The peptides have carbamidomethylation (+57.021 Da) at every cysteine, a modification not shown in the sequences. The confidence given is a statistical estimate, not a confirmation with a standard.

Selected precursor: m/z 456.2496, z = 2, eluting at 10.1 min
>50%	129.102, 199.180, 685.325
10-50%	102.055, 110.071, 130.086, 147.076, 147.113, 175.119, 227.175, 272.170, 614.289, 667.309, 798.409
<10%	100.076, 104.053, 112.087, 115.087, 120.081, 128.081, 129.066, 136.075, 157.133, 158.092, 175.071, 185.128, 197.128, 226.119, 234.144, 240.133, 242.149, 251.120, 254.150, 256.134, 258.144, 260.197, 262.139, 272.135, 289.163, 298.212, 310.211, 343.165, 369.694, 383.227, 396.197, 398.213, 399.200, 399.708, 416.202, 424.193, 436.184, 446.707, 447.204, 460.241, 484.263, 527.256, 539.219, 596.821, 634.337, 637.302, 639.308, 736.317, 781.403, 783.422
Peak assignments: y1 147.113, y2 262.139, y3 399.200, y5 527.256, y6 614.289, y7 685.325, y7^2+ 343.165, y8 798.409, y8^2+ 399.708, b2 227.175, b3 298.212, y1-H2O 129.102, y1-NH3 130.086, y7-H2O 667.309, a2 199.180, int(AG) 129.066, int(LA-CO) 157.133, int(LA) 185.128, imm(H) 110.071
ID: LLASAGHDK
Estimated confidence: very strong
PTMs: none
Formula: C39H66N12O13
Monoisotopic mass: 910.4872 Da
Explained intensity: 62%
Bond coverage: 7 of 8
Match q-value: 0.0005
Source protein: Transcriptional corepressor LEUNIG (Mp_1g15050, A0AAF6AQC0)
Position in protein: 383-391
Species: Marchantia polymorpha
Precursor neutral mass: 910.485 Da
Order not fixed by the main ion series: A5-G6

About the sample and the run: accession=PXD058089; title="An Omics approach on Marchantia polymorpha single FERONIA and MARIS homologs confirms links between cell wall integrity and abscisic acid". Source organism: Marchantia polymorpha. Conditions of this sample: run type: fraction series; material: thallus with rhizoids; pooled conditions: Tak-1, Tak-2, Mpfer-1, Mpmri-1; extract: strong cation exchange fractionation; fraction: SCX fraction 8. Protein digestion was performed with trypsin. The instrument in this experiment was Q Exactive Plus; ions were fragmented by HCD.